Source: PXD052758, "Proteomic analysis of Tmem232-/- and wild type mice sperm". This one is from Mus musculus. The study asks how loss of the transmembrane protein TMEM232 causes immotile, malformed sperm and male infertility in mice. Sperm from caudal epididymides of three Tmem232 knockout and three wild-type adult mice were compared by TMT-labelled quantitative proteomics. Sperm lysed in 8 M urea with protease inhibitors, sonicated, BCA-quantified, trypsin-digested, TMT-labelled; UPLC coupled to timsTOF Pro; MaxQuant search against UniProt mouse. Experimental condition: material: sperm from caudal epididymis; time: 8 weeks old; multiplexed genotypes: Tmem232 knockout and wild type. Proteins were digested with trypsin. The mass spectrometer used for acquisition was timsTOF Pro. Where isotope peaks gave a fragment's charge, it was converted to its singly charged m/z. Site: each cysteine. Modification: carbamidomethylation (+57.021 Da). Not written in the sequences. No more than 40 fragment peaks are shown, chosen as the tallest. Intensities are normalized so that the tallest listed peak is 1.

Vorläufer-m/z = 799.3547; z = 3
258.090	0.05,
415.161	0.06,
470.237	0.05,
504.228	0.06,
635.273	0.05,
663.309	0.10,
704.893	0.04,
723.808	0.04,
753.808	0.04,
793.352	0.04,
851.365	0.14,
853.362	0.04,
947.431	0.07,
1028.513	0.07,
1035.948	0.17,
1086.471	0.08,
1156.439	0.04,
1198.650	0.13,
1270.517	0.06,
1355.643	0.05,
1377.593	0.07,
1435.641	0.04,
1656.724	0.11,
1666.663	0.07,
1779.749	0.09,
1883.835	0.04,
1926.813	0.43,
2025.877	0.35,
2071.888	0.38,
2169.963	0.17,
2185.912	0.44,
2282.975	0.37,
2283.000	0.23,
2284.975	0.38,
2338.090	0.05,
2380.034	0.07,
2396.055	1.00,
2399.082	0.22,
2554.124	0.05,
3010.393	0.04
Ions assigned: {"y6": 663.309, "y8": 851.365, "y13(2+)": 753.808, "y14": 1666.663, "y15": 1779.749, "y16": 1926.813, "y17": 2025.877, "y18": 2185.912, "y19": 2282.975, "b4": 470.237, "parent-18(3+)": 793.352, "parent": 2396.055, "internal PCVF": 504.228}
Candidate: LPCVFICENNLYGMGTSNER, carrying a sodium ion in place of a proton (+21.982 Da) at an undetermined site
Match confidence: weak, 40%
Not ruled out: none close
Observed mass: 2395.042 Da